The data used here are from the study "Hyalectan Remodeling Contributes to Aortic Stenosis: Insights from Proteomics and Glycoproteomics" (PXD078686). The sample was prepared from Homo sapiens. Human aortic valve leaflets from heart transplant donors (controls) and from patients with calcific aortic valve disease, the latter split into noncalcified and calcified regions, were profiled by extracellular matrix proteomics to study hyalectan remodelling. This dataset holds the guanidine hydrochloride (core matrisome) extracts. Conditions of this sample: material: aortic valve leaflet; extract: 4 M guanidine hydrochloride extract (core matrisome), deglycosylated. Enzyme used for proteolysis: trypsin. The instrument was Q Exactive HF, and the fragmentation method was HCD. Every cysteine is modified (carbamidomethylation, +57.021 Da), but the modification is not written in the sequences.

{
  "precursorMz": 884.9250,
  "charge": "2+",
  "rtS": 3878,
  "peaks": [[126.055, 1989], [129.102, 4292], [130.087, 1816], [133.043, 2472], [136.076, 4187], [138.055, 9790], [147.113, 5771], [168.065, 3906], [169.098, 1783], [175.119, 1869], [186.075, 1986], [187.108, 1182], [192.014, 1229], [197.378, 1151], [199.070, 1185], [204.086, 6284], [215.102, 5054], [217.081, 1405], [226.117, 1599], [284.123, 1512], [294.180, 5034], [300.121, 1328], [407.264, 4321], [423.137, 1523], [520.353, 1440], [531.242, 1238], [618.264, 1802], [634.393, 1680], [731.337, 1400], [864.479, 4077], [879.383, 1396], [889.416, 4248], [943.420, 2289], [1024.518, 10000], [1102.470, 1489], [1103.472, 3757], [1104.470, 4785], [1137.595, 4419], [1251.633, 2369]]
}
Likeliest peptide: VDSSENLCTENILFK [secure, 99%]
Elemental formula: C75H121N19O28S
Calculated mass: 1767.8349 Da
Mass error: +0.3 ppm
Matched intensity: 49%
Bond coverage: 10 of 14
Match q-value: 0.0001
Protein: Interleukin-33 (IL33, O95760)
Organism: Homo sapiens
Neutral mass: 1767.835 Da
Order taken from the database: V1-D2, S3-E5, T9-E10
Ions assigned: {"129.102": "y1-H2O", "130.087": "y1-NH3", "133.043": "imm C(cam)", "147.113": "y1", "187.108": "a2", "199.070": "internal SE-H2O", "215.102": "b2", "217.081": "internal SE", "284.123": "b3-H2O", "294.180": "y2", "407.264": "y3", "520.353": "y4", "634.393": "y5", "864.479": "y7", "1024.518": "y8", "1137.595": "y9", "1251.633": "y10"}